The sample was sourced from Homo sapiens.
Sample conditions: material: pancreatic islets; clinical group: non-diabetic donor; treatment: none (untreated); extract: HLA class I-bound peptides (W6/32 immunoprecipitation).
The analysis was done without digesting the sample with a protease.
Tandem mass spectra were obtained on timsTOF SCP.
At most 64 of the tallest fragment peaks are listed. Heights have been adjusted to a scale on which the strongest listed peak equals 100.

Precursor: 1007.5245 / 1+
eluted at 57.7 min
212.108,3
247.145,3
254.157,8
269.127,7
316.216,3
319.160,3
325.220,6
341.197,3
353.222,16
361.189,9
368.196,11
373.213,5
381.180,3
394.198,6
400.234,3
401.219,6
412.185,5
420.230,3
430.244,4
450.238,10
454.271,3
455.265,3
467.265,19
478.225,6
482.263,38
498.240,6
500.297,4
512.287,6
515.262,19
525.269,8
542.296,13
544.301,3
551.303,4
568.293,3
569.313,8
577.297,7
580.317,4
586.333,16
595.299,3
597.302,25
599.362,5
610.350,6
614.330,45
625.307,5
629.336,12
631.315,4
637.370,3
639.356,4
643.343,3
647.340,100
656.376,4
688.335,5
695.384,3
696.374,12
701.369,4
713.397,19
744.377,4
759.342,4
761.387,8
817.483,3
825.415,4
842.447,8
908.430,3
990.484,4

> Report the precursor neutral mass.
Neutral mass: 1006.517 Da; formula: (m/z − 1.00728) × 1.

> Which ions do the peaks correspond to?
y3 394.198, y6 647.340, y7 761.387, b2 247.145, b3 361.189, b5 515.262, b6 614.330, b7 713.397, b8 842.447, y6-18 629.336, b5-17 498.240, b6-17 597.302, b7-18 695.384, b7-17 696.374, b8-17 825.415, a6 586.333, precursor-17 990.484, internal NPG 269.127, internal PGVV 353.222, internal VNPG 368.196, internal PGVVE 482.263

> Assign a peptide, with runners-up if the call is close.
FVNPGVVEF
How sure: 0.99

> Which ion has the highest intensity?
For m/z 647.340, the assignment is y6: the last 6 residues (PGVVEF), charge 1+.